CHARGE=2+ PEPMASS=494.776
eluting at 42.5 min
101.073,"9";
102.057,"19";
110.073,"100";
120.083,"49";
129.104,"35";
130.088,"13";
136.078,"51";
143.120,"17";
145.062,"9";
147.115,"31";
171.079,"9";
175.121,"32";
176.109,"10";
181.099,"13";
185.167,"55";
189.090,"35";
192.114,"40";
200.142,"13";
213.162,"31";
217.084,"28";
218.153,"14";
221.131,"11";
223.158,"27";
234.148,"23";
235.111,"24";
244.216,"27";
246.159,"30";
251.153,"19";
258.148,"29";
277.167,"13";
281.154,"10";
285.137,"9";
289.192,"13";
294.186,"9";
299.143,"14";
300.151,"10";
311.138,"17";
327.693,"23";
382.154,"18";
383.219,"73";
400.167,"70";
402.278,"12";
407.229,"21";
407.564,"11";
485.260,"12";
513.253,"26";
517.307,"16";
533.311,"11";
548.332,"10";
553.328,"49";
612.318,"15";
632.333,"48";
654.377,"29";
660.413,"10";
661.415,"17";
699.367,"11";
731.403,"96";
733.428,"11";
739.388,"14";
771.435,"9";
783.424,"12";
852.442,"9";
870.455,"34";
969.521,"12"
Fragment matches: 147.115 y1 +K; 218.153 y2 +A; 289.192 y3 +A; 402.278 y4 +L; 517.307 y5 +D; 632.333 y6 +N[Deamidated]; 731.403 y7 +V; 145.062 b2 +SG; 258.148 b3 +I; 129.104 y1-H2O; 130.088 y1-NH3; 200.142 y2-H2O
Proposed sequence: SGIVN[Deamidated]DLAAK [almost certain]
Mods: deamidation on N5
Chemical formula: C42H73N11O16
Calculated monoisotopic mass: 987.5237 Da
Intensity explained: 21%
Bonds covered: 8 of 9
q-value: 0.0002
Observed mass: 987.537 Da
Stretches of unproven order: S1-G2

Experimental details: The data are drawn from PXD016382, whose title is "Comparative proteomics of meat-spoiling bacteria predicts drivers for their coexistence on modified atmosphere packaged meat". Recorded for this sample: material: bacterial cells; medium: meat simulation medium; time: exponential growth phase. Protease: trypsin. Measured on Q Exactive HF-X (HCD).